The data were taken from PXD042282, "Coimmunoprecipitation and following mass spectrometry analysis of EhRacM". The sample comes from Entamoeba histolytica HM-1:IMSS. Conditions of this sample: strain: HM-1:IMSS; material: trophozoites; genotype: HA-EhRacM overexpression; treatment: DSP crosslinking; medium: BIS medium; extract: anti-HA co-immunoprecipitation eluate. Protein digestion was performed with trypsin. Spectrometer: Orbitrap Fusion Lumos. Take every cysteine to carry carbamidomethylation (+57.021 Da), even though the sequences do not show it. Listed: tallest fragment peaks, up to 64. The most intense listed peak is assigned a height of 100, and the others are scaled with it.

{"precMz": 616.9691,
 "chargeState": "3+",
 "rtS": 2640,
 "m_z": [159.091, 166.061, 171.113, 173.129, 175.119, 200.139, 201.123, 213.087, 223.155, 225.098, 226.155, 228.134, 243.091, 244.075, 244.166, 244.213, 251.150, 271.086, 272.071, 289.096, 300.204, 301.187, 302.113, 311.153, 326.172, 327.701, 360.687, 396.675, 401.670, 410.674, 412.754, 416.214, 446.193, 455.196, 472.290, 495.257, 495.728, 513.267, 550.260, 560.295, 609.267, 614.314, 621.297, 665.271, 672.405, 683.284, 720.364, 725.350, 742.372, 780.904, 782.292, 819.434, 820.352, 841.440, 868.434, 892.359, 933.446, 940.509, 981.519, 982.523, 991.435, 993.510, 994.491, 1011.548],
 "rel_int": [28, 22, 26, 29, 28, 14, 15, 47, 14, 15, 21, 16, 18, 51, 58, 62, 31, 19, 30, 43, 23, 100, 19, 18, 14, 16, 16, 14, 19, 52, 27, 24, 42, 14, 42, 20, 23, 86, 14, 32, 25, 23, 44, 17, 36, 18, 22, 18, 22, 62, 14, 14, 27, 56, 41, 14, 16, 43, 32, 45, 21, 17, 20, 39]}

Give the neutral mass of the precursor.
Taking the proton mass 1.00728 off the m/z and then multiplying by 3 gives 1847.885 Da.

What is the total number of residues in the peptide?
17 amino acid residues.

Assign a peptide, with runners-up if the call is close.
QCPDISHAVVQTPN(deam)GPK - secure

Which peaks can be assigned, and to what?
* 171.113 = AV internal
* 173.129 = IS-28 internal
* 200.139 = VQ-28 internal
* 201.123 = IS internal
* 213.087 = PD internal
* 225.098 = SH internal
* 226.155 = y2-18
* 228.134 = VQ internal
* 244.166 = y2
* 271.086 = b2-18
* 272.071 = b2-17
* 289.096 = b2
* 301.187 = y3
* 326.172 = PDI internal
* 410.674 = b7-18^2
* 416.214 = y4
* 446.193 = b8-18^2
* 455.196 = b8^2
* 495.728 = b9-18^2
* 513.267 = y5
* 550.260 = PDISH internal
* 614.314 = y6
* 621.297 = PDISHA internal
* 683.284 = b6-18
* 725.350 = y7-17
* 742.372 = y7
* 780.904 = y15^2
* 841.440 = y8
* 892.359 = b8-17
* 940.509 = y9
* 991.435 = b9-17
* 1011.548 = y10

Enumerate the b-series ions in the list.
b2 and b8.

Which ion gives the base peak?
The ion at m/z 301.187 is y3, corresponding to the last 3 residues (GPK), charge 1+.